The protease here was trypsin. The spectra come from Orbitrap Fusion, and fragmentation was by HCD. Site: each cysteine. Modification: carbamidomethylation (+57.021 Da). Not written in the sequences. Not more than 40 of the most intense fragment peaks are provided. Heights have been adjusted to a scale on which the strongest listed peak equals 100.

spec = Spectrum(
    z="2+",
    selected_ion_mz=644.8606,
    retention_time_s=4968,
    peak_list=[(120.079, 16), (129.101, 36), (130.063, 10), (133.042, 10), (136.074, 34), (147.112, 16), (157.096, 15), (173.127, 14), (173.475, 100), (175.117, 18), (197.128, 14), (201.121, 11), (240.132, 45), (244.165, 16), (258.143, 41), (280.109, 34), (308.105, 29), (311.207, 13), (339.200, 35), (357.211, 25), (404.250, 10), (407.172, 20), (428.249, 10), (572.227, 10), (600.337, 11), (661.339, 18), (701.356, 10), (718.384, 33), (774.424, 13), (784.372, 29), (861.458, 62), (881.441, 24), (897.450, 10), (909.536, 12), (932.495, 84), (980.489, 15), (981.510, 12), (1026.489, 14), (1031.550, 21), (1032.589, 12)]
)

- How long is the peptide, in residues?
  The peptide has 12 residues.

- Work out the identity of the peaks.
  y(1) +K 147.112 | y(4) +SGL 404.250 | y(6) +QE 661.339 | y(7) +L 774.424 | y(8) +S 861.458 | y(9) +A 932.495 | y(10) +V 1031.550 | b(1) +[+43.0058]-L 157.096 | b(2) +T 258.143 | b(3) +V 357.211 | b(4) +A 428.249 | b(2)-H2O 240.132 | b(3)-H2O 339.200 | a(1) 129.101 | internal TV-CO 173.127 | internal TV 201.121

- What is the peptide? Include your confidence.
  {"[+43.0058]-LTVASLQESGLK": "high, 85%"}

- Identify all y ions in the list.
  y1, y4, y6, y7, y8, y9 and y10.